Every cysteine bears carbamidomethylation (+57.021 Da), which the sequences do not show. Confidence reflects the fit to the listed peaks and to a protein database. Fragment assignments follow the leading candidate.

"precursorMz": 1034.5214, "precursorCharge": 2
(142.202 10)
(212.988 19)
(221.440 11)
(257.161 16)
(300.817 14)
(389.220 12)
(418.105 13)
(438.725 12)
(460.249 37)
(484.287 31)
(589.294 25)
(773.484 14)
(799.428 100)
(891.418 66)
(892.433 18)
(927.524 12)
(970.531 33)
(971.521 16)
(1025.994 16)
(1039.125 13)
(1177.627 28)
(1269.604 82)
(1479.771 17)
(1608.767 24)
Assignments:
- y4+, 460.25
- y5+, 589.29
- y7+, 799.43
- y8+, 927.52
- y10+, 1177.63
- b4+, 484.29
- b7+, 891.42
- b10+, 1269.60
- b13+, 1608.77
- y2-H2O+, 257.16
- p-NH3++, 1025.99
First choice: VRIDEYDYSKPIEGQQK (0.90)
PTMs: none; Explained intensity: 68%; Bonds covered: 6 of 16; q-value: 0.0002; From protein: Succinate dehydrogenase [ubiquinone] flavoprotein subunit, mitochondrial (Sdha, Q920L2); Neutral mass: 2067.028 Da

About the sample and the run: Material from Rattus norvegicus was analysed. Recorded for this sample: strain: Sprague-Dawley; material: liver; treatment: disulfiram; dose: 100 mg/kg body weight; medium: standard diet; time: 12 weeks. Proteolytic enzyme: trypsin. Peptides were fragmented with HCD and the spectra were recorded on Q Exactive.